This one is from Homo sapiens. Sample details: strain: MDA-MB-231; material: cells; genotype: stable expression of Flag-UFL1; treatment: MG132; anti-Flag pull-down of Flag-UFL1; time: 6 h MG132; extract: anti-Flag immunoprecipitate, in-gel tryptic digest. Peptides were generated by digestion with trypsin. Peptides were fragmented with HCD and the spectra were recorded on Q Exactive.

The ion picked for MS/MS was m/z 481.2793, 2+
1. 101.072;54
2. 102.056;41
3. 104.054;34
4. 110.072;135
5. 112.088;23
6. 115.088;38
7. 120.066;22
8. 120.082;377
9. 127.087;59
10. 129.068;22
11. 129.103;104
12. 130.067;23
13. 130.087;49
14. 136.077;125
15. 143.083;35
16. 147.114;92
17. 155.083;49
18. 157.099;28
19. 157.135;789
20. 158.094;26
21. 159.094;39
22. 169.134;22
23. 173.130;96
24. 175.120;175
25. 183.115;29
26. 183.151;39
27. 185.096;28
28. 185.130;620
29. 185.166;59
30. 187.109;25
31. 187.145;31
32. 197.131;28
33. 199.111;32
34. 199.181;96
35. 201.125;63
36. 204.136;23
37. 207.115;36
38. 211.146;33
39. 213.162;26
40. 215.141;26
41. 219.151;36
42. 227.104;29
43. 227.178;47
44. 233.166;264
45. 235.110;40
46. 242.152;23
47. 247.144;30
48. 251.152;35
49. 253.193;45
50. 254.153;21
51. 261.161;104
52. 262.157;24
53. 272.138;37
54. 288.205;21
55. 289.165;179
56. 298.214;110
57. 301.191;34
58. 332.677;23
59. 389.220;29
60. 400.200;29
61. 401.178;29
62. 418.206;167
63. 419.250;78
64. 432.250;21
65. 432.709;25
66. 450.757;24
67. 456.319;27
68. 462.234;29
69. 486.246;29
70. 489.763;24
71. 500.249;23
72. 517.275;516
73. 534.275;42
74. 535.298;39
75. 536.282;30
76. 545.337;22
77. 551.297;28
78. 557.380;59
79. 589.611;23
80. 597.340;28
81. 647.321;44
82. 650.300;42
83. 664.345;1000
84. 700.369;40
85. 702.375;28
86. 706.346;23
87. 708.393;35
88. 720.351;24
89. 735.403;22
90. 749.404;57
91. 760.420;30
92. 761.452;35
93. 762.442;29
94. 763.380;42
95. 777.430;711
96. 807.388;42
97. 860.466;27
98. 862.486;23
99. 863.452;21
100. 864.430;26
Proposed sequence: LALQFVDR (confidence 90%)
Modifications: none
Formula: C44H72N12O12
Calculated mass: 960.5393 Da
Intensity explained: 49%
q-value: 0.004
Source protein: Zinc finger FYVE domain-containing protein 26 (ZFYVE26, Q68DK2)
Organism: Homo sapiens
Precursor neutral mass: 960.544 Da
Order not shown by the fragments: L1-A2, V6-D7
Peak identities: 101.07 is Q immonium, 112.09 is R-NH3 immonium, 120.08 is F immonium, 157.14 is a2, 158.09 is y1-NH3, 175.12 is y1, 185.13 is b2, 219.15 is internal FV-CO, 242.15 is internal LQ, 247.14 is internal FV, 272.14 is y2-H2O, 298.21 is b3, 332.68 is y5^2, 389.22 is y3, 536.28 is y4, 647.32 is y5-NH3, 664.35 is y5, 777.43 is y6